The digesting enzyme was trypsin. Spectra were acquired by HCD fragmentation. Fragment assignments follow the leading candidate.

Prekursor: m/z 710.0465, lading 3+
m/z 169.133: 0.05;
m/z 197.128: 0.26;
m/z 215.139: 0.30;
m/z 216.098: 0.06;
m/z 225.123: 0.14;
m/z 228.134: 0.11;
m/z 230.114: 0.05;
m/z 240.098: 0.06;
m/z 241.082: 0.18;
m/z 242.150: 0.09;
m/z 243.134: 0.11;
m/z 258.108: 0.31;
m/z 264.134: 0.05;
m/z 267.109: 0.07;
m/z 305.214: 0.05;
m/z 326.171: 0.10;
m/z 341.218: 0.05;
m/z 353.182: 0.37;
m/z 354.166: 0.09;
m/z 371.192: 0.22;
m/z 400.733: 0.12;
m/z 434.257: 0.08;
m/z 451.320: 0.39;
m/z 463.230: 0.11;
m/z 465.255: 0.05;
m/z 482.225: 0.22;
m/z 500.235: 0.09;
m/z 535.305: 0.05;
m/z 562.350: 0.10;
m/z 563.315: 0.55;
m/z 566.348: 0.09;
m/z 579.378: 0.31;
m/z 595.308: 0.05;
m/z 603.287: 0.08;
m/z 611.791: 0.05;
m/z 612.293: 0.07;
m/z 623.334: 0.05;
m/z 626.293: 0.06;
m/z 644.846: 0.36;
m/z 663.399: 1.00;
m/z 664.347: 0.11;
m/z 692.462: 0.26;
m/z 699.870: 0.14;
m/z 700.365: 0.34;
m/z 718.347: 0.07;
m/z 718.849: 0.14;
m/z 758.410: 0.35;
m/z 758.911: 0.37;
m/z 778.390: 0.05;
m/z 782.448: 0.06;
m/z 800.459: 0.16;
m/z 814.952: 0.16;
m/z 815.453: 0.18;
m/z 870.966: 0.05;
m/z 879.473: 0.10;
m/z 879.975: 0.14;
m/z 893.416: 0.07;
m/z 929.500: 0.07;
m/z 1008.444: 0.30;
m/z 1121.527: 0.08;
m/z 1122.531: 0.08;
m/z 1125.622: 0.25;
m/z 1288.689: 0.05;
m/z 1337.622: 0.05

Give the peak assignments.
451.320 y1 +K[TMTpro]; 566.348 y2 +D; 663.399 y3 +P; 800.459 y4 +H; 400.733 y4^2+; 929.500 y5 +E; 465.255 y5^2+; 1125.622 y7 +PV; 563.315 y7^2+; 1288.689 y8 +Y; 644.846 y8^2+; 758.410 y10^2+ +VQ; 814.952 y11^2+ +L; 879.473 y12^2+ +E; 243.134 b2 +EL; 371.192 b3 +Q; 500.235 b4 +E; 782.448 y4-H2O; 699.870 y9-H2O^2+; 700.365 y9-NH3^2+; 870.966 y12-NH3^2+; 225.123 b2-H2O; 353.182 b3-H2O; 354.166 b3-NH3; 482.225 b4-H2O; 595.308 b5-H2O; 215.139 a2; 169.133 internal PV-CO; 197.128 internal PV; 228.134 internal VQ; 230.114 internal QE-CO; 240.098 internal QE-H2O; 242.150 internal LQ; 258.108 internal QE; 267.109 internal EH; 326.171 internal PVE; 341.218 internal LVQ; 463.230 internal PVEH; 305.214 intact tag; 758.911 y10^2+ isotope; 815.453 y11^2+ isotope; 879.975 y12^2+ isotope

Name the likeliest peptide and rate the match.
ELQELVQYPVEHPDK[TMTpro]
Confidence in the match: 99%